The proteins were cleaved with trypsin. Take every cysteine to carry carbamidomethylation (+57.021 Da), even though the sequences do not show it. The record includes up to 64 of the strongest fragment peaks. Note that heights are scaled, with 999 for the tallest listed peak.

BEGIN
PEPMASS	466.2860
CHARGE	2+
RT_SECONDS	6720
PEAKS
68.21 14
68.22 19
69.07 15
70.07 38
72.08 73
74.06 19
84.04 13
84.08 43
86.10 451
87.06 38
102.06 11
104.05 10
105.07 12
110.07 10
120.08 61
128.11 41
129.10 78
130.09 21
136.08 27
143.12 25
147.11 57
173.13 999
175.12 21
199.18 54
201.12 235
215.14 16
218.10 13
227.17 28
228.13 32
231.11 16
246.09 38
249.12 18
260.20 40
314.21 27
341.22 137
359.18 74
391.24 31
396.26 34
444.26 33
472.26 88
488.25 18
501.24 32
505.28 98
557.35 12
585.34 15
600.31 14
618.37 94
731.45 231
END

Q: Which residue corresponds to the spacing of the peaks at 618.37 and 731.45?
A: They sit 113.08 apart, and that matches leucine or isoleucine (L/I) (residue mass 113.08).

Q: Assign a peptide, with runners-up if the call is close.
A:
  SILINMIK - near certain

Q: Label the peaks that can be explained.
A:
ion	m/z
a2	173.13
imm L/I	86.10
b2	201.12
y6	731.45
int. LIN	341.22
y4	505.28
y5	618.37
int. LINM	472.26
y1-18	129.10
int. INM	359.18
y1	147.11
int. IL-28	199.18
imm K-17	84.08
y2	260.20
imm N	87.06
int. NM	246.09
int. IN	228.13
y3	391.24
int. IL	227.17
b3	314.21
y1-17	130.09
y4-17	488.25
int. NM-28	218.10
imm M	104.05

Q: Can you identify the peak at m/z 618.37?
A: The peak at m/z 618.37 is assigned to y5, which represents the last 5 residues (INMIK), charge 1+.

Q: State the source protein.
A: Cell division protein FtsA (ftsA, P63764), residues 163 to 170.

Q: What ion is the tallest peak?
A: The peak at m/z 173.13 belongs to a2, i.e. the first 2 residues (SI), charge 1+, minus CO.